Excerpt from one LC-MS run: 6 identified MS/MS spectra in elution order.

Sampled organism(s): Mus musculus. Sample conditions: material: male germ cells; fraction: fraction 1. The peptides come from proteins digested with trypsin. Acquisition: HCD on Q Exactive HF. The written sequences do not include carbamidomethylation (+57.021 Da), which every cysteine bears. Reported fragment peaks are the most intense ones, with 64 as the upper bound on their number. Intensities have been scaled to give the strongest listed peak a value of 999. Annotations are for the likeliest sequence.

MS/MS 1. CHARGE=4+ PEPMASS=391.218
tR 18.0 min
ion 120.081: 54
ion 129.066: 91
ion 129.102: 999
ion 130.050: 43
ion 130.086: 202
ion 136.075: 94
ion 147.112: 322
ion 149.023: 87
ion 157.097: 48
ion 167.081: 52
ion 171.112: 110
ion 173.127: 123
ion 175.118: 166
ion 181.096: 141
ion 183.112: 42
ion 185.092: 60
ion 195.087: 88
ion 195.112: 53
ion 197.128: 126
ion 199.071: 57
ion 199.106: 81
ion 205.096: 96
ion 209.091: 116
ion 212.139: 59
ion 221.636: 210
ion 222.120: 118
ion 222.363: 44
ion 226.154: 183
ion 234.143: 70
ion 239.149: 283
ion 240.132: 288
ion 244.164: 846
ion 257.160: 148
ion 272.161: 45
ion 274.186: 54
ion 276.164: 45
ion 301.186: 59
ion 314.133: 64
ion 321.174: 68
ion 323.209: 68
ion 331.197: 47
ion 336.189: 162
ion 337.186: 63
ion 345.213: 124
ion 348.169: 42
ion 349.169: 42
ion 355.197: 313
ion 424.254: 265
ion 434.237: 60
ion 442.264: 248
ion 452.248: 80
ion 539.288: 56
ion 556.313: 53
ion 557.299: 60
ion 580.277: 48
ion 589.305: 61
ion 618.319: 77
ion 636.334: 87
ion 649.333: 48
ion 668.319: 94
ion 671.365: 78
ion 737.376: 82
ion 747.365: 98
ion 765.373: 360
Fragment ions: y1 +K 147.112; y2 +P 244.164; y3 +T 345.213; y4 +P 442.264; y4++ 221.636; b2 +KQ 257.160; y1-H2O 129.102; y1-NH3 130.086; y2-H2O 226.154; y4-H2O 424.254; b2-H2O 239.149; b2-NH3 240.132; b3-NH3 337.186; b4-NH3 434.237; int. EPS 314.133; int. PKE 355.197; int. PPKE 452.248; int. PPKEPS 636.334; int. PKEPSE 668.319
Match: KQPPKEPSEVPTPK, probability 90%
Molecular formula: C70H116N18O22 | Theoretical neutral mass: 1560.8512 Da | Share of listed intensity explained: 57% | Neutral mass: 1560.843 Da

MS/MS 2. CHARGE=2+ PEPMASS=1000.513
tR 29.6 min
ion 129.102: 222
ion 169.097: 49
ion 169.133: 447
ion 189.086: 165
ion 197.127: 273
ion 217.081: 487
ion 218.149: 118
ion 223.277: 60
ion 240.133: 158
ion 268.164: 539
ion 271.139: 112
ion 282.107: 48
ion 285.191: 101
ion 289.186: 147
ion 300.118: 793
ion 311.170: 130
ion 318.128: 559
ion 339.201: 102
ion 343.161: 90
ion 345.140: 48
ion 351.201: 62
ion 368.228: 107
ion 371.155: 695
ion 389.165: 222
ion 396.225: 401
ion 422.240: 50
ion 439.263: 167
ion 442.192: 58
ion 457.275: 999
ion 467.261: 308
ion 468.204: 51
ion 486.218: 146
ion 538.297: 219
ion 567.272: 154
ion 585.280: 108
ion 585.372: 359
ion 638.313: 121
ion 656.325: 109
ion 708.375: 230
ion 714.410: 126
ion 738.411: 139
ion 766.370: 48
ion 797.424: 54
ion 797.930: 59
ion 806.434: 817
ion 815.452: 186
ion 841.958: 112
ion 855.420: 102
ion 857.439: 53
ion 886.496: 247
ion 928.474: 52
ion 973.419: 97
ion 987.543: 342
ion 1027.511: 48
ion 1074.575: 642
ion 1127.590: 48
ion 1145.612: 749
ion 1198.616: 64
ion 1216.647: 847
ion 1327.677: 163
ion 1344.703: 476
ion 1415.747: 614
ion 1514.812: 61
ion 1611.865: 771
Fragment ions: y2 +AK 218.149; y3 +A 289.186; y5 +PA 457.275; y6 +K 585.372; y7 +E 714.410; y8 +T 815.452; y9 +A 886.496; y10 +T 987.543; y11 +S 1074.575; y12 +A 1145.612; y13 +A 1216.647; y14 +Q 1344.703; y15 +A 1415.747; y15++ 708.375; y16 +V 1514.812; y17 +P 1611.865; y17++ 806.434; y18++ +A 841.958; b2 +SE 217.081; b3 +T 318.128; b4 +A 389.165; b5 +P 486.218; b6 +V 585.280; b7 +A 656.325; b9 +QA 855.420; y1-H2O 129.102; y14-NH3 1327.677; y17-H2O++ 797.424; y17-NH3++ 797.930; b3-H2O 300.118; b4-H2O 371.155; b5-H2O 468.204; b6-H2O 567.272; b7-H2O 638.313; b8-H2O 766.370; a2 189.086; int. AP 169.097; int. PV-CO 169.133; int. PV 197.127; int. PAA 240.133; int. APV 268.164; int. AQA 271.139; int. PAAA 311.170; int. APVA 339.201; int. KPAA 368.228; int. PVAQ 396.225; int. PVAQA 467.261; int. PVAQAA 538.297
Match: SETAPVAQAASTATEKPAAAK, probability 99%
Molecular formula: C84H142N24O32 | Theoretical neutral mass: 1999.0222 Da | Share of listed intensity explained: 93% | Species: Mus musculus | Neutral mass: 1999.011 Da

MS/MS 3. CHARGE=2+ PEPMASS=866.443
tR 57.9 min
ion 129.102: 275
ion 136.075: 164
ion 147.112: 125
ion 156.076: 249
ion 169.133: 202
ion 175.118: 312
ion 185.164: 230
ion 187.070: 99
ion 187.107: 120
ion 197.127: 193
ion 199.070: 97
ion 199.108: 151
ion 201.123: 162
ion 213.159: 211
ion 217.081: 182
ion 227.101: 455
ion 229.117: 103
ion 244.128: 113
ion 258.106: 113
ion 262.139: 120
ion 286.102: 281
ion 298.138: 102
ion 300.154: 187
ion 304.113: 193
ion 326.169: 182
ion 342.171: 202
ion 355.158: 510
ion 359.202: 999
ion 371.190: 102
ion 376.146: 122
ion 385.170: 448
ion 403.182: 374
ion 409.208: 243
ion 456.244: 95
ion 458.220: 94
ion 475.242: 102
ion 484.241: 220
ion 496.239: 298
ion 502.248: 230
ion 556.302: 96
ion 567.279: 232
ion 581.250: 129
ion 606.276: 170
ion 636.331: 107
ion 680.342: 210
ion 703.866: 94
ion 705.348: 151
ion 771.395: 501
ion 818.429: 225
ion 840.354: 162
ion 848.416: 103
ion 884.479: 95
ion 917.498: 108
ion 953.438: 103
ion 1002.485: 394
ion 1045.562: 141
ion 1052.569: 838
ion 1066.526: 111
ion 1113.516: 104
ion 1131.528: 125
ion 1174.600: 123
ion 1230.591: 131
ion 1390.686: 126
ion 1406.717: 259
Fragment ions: y1 +R 175.118; y3 +PS 359.202; y7 771.395; y8 +L 884.479; y10 +PA 1052.569; y13 +PEQ 1406.717; y13++ 703.866; b2 +VP 197.127; b3 +E 326.169; b8 848.416; a2 169.133; int. PEQ 355.158; int. PEPEQ 581.250; int. PEQPAL 636.331
Match: VPEPEQPALPSLDPSR, probability 90%
Molecular formula: C76H122N20O26 | Theoretical neutral mass: 1730.8839 Da | Share of listed intensity explained: 34% | Species: Mus musculus | Neutral mass: 1730.871 Da

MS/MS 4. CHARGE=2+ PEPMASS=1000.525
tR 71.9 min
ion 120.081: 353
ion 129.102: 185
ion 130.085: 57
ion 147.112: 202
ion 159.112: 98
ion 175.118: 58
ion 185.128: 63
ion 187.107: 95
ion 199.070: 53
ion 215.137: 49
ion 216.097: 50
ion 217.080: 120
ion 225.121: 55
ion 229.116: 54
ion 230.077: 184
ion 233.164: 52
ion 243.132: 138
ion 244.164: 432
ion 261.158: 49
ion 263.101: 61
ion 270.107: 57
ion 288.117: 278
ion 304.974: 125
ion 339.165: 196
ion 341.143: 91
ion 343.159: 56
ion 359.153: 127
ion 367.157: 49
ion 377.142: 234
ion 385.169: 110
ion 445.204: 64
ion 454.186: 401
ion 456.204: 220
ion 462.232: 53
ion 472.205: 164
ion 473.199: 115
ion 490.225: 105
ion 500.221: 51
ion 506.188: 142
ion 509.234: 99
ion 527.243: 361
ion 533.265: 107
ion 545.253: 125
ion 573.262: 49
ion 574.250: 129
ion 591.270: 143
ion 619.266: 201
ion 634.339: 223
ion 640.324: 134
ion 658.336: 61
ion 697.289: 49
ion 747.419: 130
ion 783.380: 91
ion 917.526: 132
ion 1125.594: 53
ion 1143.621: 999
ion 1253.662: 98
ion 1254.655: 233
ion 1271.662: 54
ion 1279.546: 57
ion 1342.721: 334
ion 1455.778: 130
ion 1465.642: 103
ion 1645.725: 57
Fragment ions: y1 +K 147.112; y6 634.339; y7 +L 747.419; y9 +GL 917.526; y11 +PE 1143.621; y12 +Q 1271.662; y13 +A 1342.721; y14 +L 1455.778; b2 +SV 187.107; b6 545.253; b7 +L 658.336; y1-H2O 129.102; y1-NH3 130.085; y11-H2O 1125.594; y12-H2O 1253.662; y12-NH3 1254.655; b4-H2O 385.169; b5-H2O 456.204; b6-H2O 527.243; b7-H2O 640.324; a2 159.112; int. AL 185.128; int. SE-H2O 199.070; int. TL 215.137; int. SE 217.080; int. SEA-H2O 270.107; int. SEA 288.117; int. SEAA 359.153
Match: SVSEAALAQPEGLLGTDTLK, probability 90%
Molecular formula: C86H146N22O32 | Theoretical neutral mass: 1999.0474 Da | Share of listed intensity explained: 52% | Species: Mus musculus | Neutral mass: 1999.035 Da

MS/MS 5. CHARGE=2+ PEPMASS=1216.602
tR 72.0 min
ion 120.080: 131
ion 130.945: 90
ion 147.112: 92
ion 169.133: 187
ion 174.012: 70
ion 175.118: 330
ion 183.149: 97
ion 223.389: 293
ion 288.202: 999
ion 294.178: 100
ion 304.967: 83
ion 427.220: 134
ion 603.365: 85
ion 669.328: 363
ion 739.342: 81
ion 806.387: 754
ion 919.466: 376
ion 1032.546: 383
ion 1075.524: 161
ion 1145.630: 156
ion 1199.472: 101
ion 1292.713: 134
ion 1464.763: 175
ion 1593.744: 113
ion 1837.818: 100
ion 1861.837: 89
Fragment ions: y1 +R 175.118; y2 +L 288.202; y5 +HED 669.328; y6 +H 806.387; y7 +I 919.466; y8 +L 1032.546; y9 +I 1145.630; y10 +F 1292.713; y12 +GD 1464.763; a2 169.133; int. PLTD 427.220; imm. F 120.080
Match: VPSPLTDEEGDFILIHHEDLR, probability 90%
Molecular formula: C108H166N28O36 | Theoretical neutral mass: 2431.2020 Da | Share of listed intensity explained: 73% | Species: Mus musculus | Neutral mass: 2431.189 Da

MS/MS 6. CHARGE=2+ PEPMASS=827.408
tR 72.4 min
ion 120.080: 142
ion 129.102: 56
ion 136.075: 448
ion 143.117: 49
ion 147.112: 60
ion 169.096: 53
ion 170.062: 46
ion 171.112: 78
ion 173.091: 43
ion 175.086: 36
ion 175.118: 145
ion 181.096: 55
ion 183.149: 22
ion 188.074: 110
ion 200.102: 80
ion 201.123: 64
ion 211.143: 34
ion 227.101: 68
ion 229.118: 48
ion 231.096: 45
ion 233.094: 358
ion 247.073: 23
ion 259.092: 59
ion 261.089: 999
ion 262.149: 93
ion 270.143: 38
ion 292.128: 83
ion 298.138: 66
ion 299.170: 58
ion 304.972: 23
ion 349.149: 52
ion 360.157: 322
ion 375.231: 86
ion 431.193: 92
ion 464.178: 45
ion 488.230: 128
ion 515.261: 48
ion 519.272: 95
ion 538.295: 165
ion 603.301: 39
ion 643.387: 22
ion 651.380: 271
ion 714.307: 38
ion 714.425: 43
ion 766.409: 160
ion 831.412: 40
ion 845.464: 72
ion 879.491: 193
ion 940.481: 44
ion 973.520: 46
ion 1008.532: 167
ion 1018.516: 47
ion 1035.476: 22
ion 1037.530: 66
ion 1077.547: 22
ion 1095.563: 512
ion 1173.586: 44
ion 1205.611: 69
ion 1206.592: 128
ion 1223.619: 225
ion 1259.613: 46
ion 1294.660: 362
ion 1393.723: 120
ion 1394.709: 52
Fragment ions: y1 +R 175.118; y2 +S 262.149; y3 +L 375.231; y4 +Y 538.295; y5 +I 651.380; y6 +D 766.409; y7 +L 879.491; y8 +E 1008.532; y9 +S 1095.563; y10 +Q 1223.619; y11 +A 1294.660; y12 +V 1393.723; b2 +ME 261.089; b3 +V 360.157; b4 +A 431.193; y9-H2O 1077.547; y10-H2O 1205.611; y10-NH3 1206.592; a2 233.094; int. VA-CO 143.117; int. VA 171.112; int. AQ 200.102; int. LS 201.123; int. EV 229.118; int. VAQ 299.170; imm. Y 136.075
Match: MEVAQSELDIYLSR, probability 99%
Molecular formula: C71H116N18O25S | Theoretical neutral mass: 1652.8080 Da | Share of listed intensity explained: 72% | Species: Mus musculus | Neutral mass: 1652.801 Da